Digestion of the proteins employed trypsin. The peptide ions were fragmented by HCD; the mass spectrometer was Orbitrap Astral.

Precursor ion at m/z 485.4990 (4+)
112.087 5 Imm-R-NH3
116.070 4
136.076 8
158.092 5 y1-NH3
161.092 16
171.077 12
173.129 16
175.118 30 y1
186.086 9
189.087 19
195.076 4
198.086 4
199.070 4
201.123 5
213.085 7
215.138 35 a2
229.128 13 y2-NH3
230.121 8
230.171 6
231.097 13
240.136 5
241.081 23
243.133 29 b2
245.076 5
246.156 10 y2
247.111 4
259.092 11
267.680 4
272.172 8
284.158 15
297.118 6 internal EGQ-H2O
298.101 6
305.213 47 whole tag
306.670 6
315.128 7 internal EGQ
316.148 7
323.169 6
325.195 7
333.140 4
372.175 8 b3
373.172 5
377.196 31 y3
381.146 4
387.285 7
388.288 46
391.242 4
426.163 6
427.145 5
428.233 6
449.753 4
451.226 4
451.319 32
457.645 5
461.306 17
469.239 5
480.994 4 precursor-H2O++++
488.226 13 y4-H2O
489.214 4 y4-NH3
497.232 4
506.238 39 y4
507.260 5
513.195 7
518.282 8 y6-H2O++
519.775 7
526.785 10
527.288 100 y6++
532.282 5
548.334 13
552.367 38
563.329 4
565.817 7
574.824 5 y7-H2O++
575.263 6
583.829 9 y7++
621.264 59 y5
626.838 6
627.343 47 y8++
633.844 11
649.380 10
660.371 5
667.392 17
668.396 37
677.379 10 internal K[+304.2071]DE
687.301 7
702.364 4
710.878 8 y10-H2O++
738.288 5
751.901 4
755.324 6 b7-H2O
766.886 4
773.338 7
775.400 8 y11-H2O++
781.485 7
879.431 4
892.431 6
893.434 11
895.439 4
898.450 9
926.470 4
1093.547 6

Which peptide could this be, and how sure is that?
LEEEGQSLK[+304.2071]DEMAR, 0.99

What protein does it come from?
Glial fibrillary acidic protein (GFAP, P14136), residues 331 to 344.

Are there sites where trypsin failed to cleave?
No cut occurred after K9, so the count is 1.